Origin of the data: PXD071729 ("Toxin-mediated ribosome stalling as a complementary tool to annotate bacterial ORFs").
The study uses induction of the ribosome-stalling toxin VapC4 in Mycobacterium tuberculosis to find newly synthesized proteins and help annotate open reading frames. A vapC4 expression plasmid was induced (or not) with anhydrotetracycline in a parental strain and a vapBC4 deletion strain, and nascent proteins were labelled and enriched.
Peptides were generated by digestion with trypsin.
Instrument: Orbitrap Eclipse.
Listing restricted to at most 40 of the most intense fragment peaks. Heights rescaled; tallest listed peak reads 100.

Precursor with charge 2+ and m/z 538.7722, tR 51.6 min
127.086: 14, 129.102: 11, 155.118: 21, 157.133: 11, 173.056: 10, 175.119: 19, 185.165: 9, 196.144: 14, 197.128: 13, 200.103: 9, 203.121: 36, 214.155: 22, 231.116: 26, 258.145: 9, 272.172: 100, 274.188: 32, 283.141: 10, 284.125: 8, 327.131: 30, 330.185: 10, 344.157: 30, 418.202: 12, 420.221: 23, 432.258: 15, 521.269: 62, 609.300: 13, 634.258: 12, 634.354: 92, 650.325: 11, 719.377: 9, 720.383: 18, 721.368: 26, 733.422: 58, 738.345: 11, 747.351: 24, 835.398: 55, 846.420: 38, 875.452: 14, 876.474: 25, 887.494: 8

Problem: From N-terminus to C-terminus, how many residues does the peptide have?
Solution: 9 residues in total.

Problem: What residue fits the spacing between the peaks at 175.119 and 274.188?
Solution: Measured gap 99.069 versus residue mass 99.068: a match to valine (V).

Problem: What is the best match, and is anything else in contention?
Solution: {"QLPEGYDVR": "99%"}

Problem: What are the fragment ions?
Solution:
175.119,y1 +R
274.188,y2 +V
609.300,y5 +GYD
738.345,y6 +E
835.398,y7 +P
418.202,y7++
214.155,a2
Apparently also in the isolation window: VMVIC(cam)SDPR, charge 2, m/z 538.77; its peaks: b2 231.116, y2 272.172, b3 330.185, y5 634.258, y6 747.351, y7 846.420